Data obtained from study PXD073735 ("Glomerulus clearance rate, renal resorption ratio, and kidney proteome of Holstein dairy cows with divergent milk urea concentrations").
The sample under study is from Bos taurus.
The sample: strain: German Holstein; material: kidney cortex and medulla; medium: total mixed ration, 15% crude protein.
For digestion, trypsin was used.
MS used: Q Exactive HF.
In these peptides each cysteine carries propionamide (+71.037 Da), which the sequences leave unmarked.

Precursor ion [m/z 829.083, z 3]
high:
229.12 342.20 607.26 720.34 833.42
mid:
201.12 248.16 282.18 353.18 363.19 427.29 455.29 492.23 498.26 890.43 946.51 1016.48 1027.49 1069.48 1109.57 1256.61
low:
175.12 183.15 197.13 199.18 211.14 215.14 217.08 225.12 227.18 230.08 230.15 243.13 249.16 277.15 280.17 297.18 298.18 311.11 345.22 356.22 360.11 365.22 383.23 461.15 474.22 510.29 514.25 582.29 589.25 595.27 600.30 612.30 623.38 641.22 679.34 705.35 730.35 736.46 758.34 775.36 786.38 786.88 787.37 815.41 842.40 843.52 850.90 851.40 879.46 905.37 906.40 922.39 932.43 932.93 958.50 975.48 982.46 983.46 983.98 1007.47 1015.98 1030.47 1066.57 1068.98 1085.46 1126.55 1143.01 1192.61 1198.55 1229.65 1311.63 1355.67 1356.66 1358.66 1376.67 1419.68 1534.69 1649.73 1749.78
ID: VELLPALTDNYM(ox)YLLIDEDTK
Confidence: 99%
Modified residues: oxidation on M12 | Formula: C112H177N23O38S | Intensity explained: 72% | Bonds covered: 15 of 20 | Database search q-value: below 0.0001 | Protein match: Hydroxyacylglutathione hydrolase, mitochondrial (HAGH, Q3B7M2) | Position in protein: 51-71 | Precursor neutral mass: 2484.227 Da | Order not fixed by the main ion series: V1-E2, P5-A6, T8-N10, T20-K21
Annotation: 229.12 = b2 | 342.20 = b3 | 833.42 = y7 | 607.26 = y5 | 720.34 = y6 | 1109.57 = y9 | 946.51 = y8 | 248.16 = y2 | 201.12 = a2 | 455.29 = b4 | 492.23 = y4 | 282.18 = LPA internal | 427.29 = a4 | 363.19 = y3 | 1256.61 = y10 | 498.26 = PALTD internal | 1016.48 = y17²⁺ iso1 | 199.18 = LL-CO internal | 1192.61 = y10-CH4SO | 623.38 = b6 | 215.14 = LT internal | 227.18 = LL internal | 1015.98 = y17²⁺ | 243.13 = EL internal | 736.46 = b7 | 249.16 = YL-CO internal | 356.22 = ELL internal | 612.30 = PALTDN internal | 1007.47 = y17-NH3²⁺ | 197.13 = LT-H2O internal | 225.12 = EL-H2O internal | 383.23 = PALT internal | 183.15 = LP-CO internal | 1749.78 = y14 | 311.11 = YM(ox) internal | 277.15 = YL internal | 474.22 = y4-H2O | 1376.67 = b12 | 1066.57 = b10 | 230.15 = y2-H2O | 815.41 = y7-H2O | 217.08 = TD internal | 1229.65 = b11 | 211.14 = LP internal | 589.25 = y5-H2O | 360.11 = DED internal | 1358.66 = b12-H2O | 1355.67 = y11-CH4SO | 461.15 = DEDT internal